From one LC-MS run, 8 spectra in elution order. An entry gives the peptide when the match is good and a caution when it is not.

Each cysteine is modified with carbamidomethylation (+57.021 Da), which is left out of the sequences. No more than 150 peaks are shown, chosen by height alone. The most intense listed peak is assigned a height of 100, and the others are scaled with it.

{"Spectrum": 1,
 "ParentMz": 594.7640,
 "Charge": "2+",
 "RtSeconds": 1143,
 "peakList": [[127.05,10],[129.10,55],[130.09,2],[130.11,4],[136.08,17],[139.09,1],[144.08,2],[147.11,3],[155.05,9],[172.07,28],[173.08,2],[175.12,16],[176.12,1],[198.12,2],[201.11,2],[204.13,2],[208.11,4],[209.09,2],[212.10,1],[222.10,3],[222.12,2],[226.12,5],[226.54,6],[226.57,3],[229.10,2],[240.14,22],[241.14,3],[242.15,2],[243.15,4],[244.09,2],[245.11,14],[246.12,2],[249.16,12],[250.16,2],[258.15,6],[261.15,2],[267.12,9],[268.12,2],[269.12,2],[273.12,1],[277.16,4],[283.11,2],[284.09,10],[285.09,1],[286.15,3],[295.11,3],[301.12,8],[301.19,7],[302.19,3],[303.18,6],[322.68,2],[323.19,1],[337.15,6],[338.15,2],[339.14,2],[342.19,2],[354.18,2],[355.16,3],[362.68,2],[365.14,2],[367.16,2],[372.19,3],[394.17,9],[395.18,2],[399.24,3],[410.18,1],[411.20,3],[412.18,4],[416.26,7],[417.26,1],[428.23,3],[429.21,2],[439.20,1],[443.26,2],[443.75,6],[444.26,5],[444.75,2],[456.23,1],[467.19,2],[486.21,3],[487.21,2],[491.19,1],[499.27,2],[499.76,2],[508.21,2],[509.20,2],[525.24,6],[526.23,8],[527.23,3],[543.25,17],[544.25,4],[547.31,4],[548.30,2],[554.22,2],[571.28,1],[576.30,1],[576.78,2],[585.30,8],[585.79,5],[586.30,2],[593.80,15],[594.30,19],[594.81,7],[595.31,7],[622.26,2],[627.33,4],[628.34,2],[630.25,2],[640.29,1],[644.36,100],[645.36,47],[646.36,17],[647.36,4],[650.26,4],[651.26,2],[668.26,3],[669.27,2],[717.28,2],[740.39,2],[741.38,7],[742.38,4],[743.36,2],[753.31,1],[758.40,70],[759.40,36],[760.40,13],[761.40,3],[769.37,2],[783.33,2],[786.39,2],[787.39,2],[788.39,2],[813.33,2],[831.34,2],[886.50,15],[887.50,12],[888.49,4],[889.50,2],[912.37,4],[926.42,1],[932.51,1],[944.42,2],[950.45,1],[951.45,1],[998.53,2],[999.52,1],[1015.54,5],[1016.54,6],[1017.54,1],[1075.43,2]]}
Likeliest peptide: no peptide assigned

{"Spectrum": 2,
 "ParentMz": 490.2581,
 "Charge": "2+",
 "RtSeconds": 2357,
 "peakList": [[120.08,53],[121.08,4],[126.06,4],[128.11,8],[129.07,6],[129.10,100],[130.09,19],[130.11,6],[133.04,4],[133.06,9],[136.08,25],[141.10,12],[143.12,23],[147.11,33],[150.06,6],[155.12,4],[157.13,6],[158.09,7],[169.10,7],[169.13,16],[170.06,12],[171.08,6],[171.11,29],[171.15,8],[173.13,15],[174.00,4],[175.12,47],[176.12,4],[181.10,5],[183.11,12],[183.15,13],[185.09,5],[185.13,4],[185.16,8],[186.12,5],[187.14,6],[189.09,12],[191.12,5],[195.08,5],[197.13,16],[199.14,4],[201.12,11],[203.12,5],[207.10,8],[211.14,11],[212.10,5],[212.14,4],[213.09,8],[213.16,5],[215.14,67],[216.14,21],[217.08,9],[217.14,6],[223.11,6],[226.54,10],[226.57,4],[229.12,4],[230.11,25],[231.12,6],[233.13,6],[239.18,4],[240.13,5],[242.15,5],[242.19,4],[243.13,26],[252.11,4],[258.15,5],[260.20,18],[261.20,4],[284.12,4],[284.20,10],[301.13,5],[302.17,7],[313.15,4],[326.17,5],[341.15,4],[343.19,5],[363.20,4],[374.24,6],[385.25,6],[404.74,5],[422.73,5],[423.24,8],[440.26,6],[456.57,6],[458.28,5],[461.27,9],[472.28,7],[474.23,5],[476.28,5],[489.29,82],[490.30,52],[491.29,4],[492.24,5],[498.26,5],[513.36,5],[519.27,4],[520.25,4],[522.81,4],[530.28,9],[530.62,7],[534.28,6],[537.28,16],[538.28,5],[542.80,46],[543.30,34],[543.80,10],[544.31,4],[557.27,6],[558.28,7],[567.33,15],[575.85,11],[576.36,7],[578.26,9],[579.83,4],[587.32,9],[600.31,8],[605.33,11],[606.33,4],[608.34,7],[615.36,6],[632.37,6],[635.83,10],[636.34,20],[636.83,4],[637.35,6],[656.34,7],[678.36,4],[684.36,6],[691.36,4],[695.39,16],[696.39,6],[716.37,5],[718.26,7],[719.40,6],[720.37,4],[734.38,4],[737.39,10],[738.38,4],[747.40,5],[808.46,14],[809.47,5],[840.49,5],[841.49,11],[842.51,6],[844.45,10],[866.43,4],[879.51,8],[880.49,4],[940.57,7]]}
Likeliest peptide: LEEFSKIN
Probability correct: 0.65
Interpreted peaks:
mz,ion
215.14,a2+
120.08,F immonium
243.13,b2+
737.39,y6+
133.06,y1+
461.27,y4+
608.34,y5+
374.24,y3+
716.37,b6-H2O+
720.37,y6-NH3+
866.43,y7+
734.38,b6+
229.12,y2-NH3+
121.08,F immonium M+1

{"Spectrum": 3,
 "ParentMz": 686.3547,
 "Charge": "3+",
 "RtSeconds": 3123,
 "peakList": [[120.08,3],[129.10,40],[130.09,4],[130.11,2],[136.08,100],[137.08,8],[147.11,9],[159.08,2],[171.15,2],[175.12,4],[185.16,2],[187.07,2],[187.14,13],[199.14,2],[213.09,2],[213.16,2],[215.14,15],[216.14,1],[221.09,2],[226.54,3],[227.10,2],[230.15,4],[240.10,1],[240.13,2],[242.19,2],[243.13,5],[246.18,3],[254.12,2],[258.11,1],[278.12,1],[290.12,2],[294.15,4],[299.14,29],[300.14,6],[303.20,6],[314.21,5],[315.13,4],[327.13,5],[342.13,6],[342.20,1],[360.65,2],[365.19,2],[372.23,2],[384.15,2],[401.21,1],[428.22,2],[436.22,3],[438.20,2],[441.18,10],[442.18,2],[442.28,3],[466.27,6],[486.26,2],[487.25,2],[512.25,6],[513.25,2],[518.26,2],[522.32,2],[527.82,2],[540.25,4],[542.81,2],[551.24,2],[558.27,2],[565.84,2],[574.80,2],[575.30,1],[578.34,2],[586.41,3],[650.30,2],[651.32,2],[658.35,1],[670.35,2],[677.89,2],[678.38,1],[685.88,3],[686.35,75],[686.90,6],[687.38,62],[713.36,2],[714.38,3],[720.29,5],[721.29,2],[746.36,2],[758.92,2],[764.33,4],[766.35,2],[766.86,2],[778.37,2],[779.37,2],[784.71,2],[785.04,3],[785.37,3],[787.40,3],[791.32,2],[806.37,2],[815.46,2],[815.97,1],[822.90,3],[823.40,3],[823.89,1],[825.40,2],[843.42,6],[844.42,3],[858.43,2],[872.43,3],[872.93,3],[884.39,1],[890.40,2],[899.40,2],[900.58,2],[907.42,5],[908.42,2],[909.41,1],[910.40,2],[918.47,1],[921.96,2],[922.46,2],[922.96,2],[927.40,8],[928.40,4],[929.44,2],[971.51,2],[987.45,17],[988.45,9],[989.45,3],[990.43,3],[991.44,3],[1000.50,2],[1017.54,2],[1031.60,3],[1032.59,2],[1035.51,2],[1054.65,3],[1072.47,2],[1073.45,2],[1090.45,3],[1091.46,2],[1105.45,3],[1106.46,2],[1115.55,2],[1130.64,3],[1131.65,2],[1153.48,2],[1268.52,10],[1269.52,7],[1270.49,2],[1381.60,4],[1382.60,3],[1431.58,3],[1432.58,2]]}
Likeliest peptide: TLVVIADTEKPVAPCGACR
Probability correct: 0.99
Formula: C87H149N25O28S2
Calculated monoisotopic mass: 2056.0445 Da
Mass error: -1.1 ppm
Interpreted peaks:
mz,ion
686.35,prec+++
987.45,y9+
215.14,b2+
187.14,a2+
988.45,y9+ M+1
720.29,y6+
314.21,b3+
175.12,y1+
989.45,y9+ M+2
822.90,y15++
823.40,y15++ M+1
872.43,y16++
872.93,y16++ M+1
766.35,y14++
921.96,y17++
558.27,y10++
922.46,y17++ M+1
766.86,y14++ M+1
1115.55,y10+
360.65,y6++
922.96,y17++ M+2
890.40,y8+
721.29,y6+ M+1
823.89,y15++ M+2
216.14,b2+ M+1

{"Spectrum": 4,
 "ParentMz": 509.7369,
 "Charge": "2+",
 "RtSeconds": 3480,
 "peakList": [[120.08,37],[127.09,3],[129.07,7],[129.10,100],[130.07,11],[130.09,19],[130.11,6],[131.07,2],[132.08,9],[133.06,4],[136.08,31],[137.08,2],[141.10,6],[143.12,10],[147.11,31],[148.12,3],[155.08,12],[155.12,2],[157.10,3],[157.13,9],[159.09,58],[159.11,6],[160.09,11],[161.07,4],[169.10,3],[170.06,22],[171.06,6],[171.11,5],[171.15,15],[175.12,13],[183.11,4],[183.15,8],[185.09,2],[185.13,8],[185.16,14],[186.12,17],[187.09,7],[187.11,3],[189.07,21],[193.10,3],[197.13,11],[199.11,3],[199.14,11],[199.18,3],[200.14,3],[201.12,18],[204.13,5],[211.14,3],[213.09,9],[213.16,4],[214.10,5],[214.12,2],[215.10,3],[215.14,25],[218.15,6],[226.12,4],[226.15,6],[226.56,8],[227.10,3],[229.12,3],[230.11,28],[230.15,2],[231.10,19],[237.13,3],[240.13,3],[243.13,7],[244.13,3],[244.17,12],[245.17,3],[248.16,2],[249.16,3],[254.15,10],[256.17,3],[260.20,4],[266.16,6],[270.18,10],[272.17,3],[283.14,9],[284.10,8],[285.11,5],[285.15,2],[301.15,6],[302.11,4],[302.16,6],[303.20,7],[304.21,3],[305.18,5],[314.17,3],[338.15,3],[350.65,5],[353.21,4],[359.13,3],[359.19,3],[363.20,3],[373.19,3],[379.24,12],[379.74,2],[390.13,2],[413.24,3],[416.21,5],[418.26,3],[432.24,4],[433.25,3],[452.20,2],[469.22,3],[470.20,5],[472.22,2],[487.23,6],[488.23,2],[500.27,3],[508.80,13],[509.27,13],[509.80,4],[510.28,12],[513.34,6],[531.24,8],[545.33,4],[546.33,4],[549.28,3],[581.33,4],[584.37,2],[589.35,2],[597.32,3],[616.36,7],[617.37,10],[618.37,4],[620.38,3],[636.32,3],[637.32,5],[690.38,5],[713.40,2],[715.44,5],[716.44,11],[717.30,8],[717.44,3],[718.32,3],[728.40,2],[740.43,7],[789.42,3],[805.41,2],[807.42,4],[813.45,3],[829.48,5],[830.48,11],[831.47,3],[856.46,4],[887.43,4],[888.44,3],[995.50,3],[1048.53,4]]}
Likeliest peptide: MGLWDGKPD
Probability correct: 0.90
Formula: C45H67N11O14S
Calculated monoisotopic mass: 1017.4590 Da
Mass error: +0.3 ppm
Interpreted peaks:
mz,ion
159.09,W immonium
189.07,b2+
231.10,y2+
160.09,W immonium M+1
213.09,y2-H2O+
531.24,y5+
302.16,b3+
350.65,y6-NH3++
416.21,y4+
887.43,y8+
161.07,a2+
359.19,y3+

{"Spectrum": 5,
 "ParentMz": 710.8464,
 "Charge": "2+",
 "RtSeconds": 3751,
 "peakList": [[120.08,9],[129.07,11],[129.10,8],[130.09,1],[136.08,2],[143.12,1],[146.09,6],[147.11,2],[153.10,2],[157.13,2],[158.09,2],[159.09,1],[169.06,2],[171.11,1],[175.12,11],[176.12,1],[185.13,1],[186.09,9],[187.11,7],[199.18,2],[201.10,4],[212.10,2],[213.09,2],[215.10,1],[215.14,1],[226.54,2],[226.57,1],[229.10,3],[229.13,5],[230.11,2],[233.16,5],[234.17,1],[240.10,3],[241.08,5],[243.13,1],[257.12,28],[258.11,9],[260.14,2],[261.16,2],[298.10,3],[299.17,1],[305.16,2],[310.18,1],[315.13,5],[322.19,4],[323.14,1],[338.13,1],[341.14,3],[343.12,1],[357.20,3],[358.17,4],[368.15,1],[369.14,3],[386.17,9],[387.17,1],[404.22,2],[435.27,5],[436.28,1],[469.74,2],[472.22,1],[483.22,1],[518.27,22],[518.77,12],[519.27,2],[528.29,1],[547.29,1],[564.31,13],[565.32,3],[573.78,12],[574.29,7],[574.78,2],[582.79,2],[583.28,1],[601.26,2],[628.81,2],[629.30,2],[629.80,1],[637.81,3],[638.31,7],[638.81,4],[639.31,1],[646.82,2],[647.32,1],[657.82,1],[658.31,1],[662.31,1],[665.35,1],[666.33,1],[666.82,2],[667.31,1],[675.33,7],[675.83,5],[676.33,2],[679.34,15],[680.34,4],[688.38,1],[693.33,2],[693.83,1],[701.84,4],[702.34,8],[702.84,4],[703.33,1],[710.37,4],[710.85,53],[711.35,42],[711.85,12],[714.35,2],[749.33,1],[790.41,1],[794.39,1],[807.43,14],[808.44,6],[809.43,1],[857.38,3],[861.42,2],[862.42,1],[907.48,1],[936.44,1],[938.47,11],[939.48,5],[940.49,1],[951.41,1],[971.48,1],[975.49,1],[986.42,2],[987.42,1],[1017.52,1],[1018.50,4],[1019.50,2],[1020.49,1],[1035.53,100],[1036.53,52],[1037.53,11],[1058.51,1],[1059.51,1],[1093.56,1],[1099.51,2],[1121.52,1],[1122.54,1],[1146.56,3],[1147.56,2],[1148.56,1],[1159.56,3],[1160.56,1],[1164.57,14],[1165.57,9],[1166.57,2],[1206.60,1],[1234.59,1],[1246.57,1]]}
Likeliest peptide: AGQEPMKDEIFR
Probability correct: 0.99
Formula: C61H97N17O20S
Calculated monoisotopic mass: 1419.6816 Da
Mass error: -2.4 ppm
Interpreted peaks:
mz,ion
1035.53,y8+
710.85,prec++
1036.53,y8+ M+1
711.35,prec++ M+1
257.12,b3+
518.27,y8++
679.34,y5+
1164.57,y9+
807.43,y6+
564.31,y4+
573.78,y9-H2O++
711.85,prec++ M+2
518.77,y8++ M+1
129.07,b2+
1037.53,y8+ M+2
938.47,y7+
175.12,y1+
186.09,internal GQ
120.08,F immonium
1165.57,y9+ M+1
386.17,b4+
702.34,prec-NH3++
675.33,y11++
638.31,y10-NH3++
574.29,y9-H2O++ M+1
808.44,y6+ M+1
229.13,a3+
315.13,internal GQE
435.27,y3+
675.83,y11++ M+1
939.48,y7+ M+1
233.16,internal IF-CO
702.84,prec-NH3++ M+1
680.34,y5+ M+1
1018.50,y8-NH3+
201.10,internal PM-CO
322.19,y2+
358.17,a4+
701.84,prec-H2O++
638.81,y10-NH3++ M+1
1146.56,y9-H2O+
357.20,internal PMK
565.32,y4+ M+1
229.10,internal PM
240.10,b3-NH3+
369.14,b4-NH3+
637.81,y10-H2O++
857.38,b8+
519.27,y8++ M+2
574.78,y9-H2O++ M+2
1147.56,y9-H2O+ M+1
582.79,y9++
1166.57,y9+ M+2
1019.50,y8-NH3+ M+1
261.16,internal IF
986.42,b9+
305.16,y2-NH3+
714.35,internal PMKDEI
676.33,y11++ M+2
646.82,y10++
404.22,y6++
666.82,y11-NH3++
158.09,y1-NH3+
469.74,y7++
601.26,internal PMKDE
1099.51,b10+
260.14,internal MK
215.14,internal EI-CO
647.32,y10++ M+1
368.15,b4-H2O+
387.17,b4+ M+1
790.41,y6-NH3+
809.43,y6+ M+2
662.31,y5-NH3+
1017.52,y8-H2O+
472.22,internal PMKD
639.31,y10-NH3++ M+2
436.28,y3+ M+1
940.49,y7+ M+2
483.22,b5+
987.42,b9+ M+1
1246.57,b11+
243.13,internal EI
234.17,internal IF-CO M+1
176.12,y1+ M+1
1148.56,y9-H2O+ M+2
547.29,y4-NH3+

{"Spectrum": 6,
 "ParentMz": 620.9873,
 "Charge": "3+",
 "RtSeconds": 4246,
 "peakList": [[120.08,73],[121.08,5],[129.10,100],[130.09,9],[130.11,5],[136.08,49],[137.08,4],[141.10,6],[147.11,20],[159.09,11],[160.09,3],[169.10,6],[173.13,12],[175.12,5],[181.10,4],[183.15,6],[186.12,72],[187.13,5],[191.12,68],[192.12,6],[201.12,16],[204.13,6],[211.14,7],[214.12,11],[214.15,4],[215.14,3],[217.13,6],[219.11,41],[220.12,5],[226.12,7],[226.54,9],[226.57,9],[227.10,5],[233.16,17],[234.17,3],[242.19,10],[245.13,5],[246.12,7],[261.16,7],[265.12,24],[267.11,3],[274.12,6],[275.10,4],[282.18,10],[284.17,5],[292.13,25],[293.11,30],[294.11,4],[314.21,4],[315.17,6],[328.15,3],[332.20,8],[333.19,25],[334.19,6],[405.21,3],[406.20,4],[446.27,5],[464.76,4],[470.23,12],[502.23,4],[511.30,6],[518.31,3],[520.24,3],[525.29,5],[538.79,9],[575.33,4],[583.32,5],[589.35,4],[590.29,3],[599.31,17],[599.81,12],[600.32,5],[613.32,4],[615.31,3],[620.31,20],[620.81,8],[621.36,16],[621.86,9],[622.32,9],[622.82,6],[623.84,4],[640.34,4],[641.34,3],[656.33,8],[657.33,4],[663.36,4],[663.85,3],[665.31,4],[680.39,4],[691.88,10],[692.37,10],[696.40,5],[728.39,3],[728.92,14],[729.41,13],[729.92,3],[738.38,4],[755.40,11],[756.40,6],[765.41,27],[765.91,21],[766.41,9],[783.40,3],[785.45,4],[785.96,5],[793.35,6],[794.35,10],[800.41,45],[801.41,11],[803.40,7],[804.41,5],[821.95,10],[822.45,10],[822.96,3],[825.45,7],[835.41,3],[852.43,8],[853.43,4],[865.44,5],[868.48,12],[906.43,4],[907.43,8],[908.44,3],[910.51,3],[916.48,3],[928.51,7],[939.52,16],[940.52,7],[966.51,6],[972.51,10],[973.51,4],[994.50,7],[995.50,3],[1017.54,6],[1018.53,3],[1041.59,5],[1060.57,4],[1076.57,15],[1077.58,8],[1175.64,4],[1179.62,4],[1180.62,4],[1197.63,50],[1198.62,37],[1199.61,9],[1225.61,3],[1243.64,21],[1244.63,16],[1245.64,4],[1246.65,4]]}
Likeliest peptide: AFIFGQPQFELLHEGK
Probability correct: 0.90
Formula: C89H129N21O23
Calculated monoisotopic mass: 1859.9570 Da
Mass error: -9.1 ppm
Interpreted peaks:
mz,ion
129.10,y1-H2O+
120.08,F immonium
186.12,y2-H2O+
191.12,a2+
1197.63,y10+
219.11,b2+
1198.62,y10+ M+1
147.11,y1+
599.31,y10++
599.81,y10++ M+1
470.23,y4+
972.51,y8+
130.09,y1-NH3+
332.20,b3+
825.45,y7+
204.13,y2+
315.17,y3-H2O+
192.12,a2+ M+1
696.40,y6+
220.12,b2+ M+1
130.11,y1-H2O+ M+1
121.08,F immonium M+1
583.32,y5+
600.32,y10++ M+2
187.13,y2-H2O+ M+1
973.51,y8+ M+1
1179.62,y10-H2O+
1180.62,y10-H2O+ M+1
615.31,prec-NH3+++
728.39,internal PQFELL

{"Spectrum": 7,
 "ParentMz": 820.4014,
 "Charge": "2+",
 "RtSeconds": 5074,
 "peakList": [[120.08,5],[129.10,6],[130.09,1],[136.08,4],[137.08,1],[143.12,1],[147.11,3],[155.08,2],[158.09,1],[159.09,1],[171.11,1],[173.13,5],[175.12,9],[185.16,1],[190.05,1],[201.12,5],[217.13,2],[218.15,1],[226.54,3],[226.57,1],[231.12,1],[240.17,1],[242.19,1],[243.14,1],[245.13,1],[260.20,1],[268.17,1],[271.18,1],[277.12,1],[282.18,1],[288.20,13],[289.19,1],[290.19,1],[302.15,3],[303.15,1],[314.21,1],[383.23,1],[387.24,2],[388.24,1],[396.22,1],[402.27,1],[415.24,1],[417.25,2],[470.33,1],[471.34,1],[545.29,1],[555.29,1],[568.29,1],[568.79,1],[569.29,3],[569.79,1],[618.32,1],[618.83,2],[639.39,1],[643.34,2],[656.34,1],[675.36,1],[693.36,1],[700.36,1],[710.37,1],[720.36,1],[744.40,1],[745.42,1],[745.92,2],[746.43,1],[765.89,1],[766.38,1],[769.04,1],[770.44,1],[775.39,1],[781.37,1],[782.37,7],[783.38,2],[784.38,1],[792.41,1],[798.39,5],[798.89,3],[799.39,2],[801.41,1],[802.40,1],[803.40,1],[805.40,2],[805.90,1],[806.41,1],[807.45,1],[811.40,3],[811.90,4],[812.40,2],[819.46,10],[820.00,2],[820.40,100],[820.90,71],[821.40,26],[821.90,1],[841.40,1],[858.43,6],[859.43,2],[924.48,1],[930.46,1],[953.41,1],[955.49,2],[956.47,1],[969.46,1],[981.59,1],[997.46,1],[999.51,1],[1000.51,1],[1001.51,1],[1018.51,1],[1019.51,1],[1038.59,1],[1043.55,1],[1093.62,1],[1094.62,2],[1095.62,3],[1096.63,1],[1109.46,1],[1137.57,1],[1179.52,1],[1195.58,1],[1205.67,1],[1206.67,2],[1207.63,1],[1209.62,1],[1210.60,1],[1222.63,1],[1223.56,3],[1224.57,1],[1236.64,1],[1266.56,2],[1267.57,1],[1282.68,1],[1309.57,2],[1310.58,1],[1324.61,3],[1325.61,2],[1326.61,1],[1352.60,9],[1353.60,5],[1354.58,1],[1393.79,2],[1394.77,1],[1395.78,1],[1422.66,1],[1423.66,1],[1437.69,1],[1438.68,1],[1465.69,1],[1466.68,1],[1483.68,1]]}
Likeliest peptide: SILSLMDNTPEEIR with a sodium ion in place of a proton (+21.982 Da) (unlocalised)
Probability correct: 0.90
Interpreted peaks:
mz,ion
820.40,prec++
820.90,prec++ M+1
821.40,prec++ M+2
288.20,y2+
175.12,y1+
1352.60,b12+
782.37,b7+
858.43,y7+
173.13,a2+
1353.60,b12+ M+1
201.12,b2+
811.90,prec-H2O++ M+1
811.40,prec-H2O++
1223.56,b11+
1324.61,a12+
783.38,b7+ M+1
417.25,y3+
1309.57,y11-NH3+
859.43,y7+ M+1
1325.61,a12+ M+1
812.40,prec-H2O++ M+2
643.34,y5+
1465.69,b13+
314.21,b3+
1437.69,a13+
383.23,b4-H2O+
1109.46,y9-NH3+
1310.58,y11-NH3+ M+1
997.46,b9+
158.09,y1-NH3+
841.40,y7-NH3+
1423.66,y12-NH3+ M+1
1326.61,a12+ M+2
1422.66,y12-NH3+
271.18,y2-NH3+
784.38,b7+ M+2

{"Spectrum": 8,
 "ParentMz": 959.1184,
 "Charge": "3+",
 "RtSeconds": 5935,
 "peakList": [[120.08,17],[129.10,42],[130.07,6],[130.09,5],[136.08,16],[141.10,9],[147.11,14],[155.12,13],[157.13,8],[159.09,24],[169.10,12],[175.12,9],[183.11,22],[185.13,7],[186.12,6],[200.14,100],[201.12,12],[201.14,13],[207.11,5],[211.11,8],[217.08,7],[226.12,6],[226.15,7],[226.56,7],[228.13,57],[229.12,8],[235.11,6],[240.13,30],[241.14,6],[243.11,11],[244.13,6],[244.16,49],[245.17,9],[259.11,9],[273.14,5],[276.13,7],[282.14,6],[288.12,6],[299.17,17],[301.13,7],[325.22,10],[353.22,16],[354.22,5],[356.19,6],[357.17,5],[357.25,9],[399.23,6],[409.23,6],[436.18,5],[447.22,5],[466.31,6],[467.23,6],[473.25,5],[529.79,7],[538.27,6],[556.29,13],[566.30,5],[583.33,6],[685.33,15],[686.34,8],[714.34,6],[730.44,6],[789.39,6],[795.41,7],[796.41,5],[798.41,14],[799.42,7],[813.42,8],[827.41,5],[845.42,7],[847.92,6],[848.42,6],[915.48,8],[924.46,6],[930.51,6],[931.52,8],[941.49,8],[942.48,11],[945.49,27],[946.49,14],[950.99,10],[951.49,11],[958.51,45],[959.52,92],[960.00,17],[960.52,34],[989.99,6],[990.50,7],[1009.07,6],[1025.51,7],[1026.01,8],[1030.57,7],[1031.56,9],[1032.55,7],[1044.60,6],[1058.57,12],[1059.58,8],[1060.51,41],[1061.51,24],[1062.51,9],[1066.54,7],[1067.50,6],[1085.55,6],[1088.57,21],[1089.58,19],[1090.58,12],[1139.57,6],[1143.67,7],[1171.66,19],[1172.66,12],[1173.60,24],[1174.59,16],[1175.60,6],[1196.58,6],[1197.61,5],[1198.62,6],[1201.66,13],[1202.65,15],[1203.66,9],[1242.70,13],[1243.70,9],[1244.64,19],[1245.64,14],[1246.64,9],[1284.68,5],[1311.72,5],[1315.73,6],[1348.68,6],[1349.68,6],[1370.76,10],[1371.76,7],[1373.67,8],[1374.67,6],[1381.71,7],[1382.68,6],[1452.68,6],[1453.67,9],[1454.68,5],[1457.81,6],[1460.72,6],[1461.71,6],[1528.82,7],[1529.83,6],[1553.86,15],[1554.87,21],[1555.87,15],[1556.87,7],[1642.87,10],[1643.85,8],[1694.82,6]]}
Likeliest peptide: EVGKNWVEADADTSEAIDFLEFYAR
Probability correct: 0.99
Formula: C129H187N31O44
Calculated monoisotopic mass: 2874.3348 Da
Mass error: -0.5 ppm
Interpreted peaks:
mz,ion
1060.51,y8+
945.49,y7+
1061.51,y8+ M+1
1173.60,y9+
159.09,W immonium
1244.64,y10+
120.08,F immonium
1174.59,y9+ M+1
136.08,Y immonium
685.33,y5+
1245.64,y10+ M+1
946.49,y7+ M+1
798.41,y6+
556.29,y4+
201.12,a2+
942.48,b8+
1246.64,y10+ M+2
175.12,y1+
1062.51,y8+ M+2
813.42,b7+
1373.67,y11+
229.12,b2+
211.11,b2-H2O+
799.42,y6+ M+1
795.41,b7-H2O+
1460.72,y12+
714.34,b6+
1461.71,y12+ M+1
288.12,internal ADT
409.23,y3+
1374.67,y11+ M+1
924.46,b8-H2O+
1175.60,y9+ M+2
473.25,y7++

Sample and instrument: The sample derives from Fervidobacterium pennivorans DSM 9078. Proteins were extracted by bead-beating, briefly run into SDS-PAGE as a single band, alkylated and digested with trypsin. Peptides were analysed on an Orbitrap Exploris 480 in data-dependent mode and quantified by spectral counting. The digesting enzyme was trypsin. What were the spectra measured on? Orbitrap Exploris 480.